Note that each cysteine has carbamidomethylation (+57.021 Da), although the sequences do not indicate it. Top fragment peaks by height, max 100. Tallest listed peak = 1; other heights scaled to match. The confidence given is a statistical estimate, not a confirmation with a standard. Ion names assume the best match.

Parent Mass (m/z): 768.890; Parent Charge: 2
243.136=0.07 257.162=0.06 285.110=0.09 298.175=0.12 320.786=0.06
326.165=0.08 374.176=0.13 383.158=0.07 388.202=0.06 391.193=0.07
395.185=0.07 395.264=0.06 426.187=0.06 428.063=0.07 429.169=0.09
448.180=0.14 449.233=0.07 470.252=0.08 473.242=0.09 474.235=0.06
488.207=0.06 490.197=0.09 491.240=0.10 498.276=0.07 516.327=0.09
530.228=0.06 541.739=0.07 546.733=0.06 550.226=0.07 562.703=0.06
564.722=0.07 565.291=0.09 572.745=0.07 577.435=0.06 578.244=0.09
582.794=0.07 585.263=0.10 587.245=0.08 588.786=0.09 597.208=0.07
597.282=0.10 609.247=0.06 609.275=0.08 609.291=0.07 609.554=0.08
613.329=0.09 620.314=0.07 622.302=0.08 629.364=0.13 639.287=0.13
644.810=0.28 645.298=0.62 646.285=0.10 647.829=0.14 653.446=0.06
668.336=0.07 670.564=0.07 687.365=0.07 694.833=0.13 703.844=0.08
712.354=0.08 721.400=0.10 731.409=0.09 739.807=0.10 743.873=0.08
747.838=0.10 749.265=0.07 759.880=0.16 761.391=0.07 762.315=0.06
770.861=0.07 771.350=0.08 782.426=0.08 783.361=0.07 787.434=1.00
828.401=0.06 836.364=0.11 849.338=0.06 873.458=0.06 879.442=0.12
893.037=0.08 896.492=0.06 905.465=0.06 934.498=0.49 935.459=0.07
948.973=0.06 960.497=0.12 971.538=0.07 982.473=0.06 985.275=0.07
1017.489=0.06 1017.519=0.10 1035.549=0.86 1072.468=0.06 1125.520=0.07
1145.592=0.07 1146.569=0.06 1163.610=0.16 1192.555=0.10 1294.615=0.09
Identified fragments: 629.364: y5, 787.434: y7 +GT, 934.498: y8 +F, 1035.549: y9 +T, 1163.610: y10 +Q, 647.829: y11^2 +M, 712.354: y12^2 +E, 243.136: b2 +LE, 374.176: b3 +M, 1145.592: y10-18, 1146.569: y10-17, 703.844: y12-17^2, 585.263: b5-18, 759.880: precursor-18^2, 490.197: int. EMQT
Best match: LEMQTFGTNNLLR
How sure: 0.99
Modifications: none
Formula: C66H109N19O21S
Calculated mass: 1535.7766 Da
Order not fixed by the main ion series: G7-T8, N9-R13

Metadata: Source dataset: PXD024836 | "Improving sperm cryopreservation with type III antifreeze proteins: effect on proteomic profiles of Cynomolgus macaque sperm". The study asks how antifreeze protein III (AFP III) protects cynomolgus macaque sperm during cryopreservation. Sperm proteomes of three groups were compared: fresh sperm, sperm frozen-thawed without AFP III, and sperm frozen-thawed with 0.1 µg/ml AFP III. Protein digestion was performed with trypsin. Instrument used: timsTOF Pro.